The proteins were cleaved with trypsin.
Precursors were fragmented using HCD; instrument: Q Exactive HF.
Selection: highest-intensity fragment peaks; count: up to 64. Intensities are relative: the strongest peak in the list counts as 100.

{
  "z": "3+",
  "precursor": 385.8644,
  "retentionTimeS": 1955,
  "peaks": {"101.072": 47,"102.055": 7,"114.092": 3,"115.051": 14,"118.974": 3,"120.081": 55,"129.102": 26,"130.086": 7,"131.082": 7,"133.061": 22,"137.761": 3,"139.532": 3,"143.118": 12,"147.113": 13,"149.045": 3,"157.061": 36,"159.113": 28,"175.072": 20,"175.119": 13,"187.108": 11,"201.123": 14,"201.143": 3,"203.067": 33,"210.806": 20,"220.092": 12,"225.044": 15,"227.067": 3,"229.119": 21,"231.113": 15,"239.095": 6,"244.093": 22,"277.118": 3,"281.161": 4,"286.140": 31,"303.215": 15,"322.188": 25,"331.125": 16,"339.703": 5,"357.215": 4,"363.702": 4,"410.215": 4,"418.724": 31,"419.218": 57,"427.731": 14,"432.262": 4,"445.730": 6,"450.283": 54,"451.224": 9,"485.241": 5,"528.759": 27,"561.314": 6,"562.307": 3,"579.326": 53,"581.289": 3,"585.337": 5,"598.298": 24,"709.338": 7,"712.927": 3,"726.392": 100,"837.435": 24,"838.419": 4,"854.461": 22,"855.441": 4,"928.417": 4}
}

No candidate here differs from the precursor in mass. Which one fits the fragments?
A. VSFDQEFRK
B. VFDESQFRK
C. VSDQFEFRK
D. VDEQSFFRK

Candidate C, VSDQFEFRK. Matched ions (b and y): 7 for A, 4 for B, 11 for C and 4 for D.

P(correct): 99%
Annotated peaks: immonium Q at 101.072, immonium E at 102.055, immonium F at 120.081, y(1)-18 at 129.102, y(1)-17 at 130.086, y(1) at 147.113, a(2) at 159.113, internal-SD-28 at 175.072, b(2) at 187.108, internal-SD at 203.067, internal-DQ at 244.093, internal-FE at 277.118, y(4)-18^2+ at 281.161, y(2) at 303.215, internal-SDQ at 331.125, y(5)^2+ at 363.702, y(6)-18^2+ at 418.724, y(6)-17^2+ at 419.218, y(6)^2+ at 427.731, y(3) at 450.283, y(7)^2+ at 485.241, y(8)^2+ at 528.759, y(4)-18 at 561.314, y(4) at 579.326, y(5) at 726.392, y(6)-17 at 837.435, y(6) at 854.461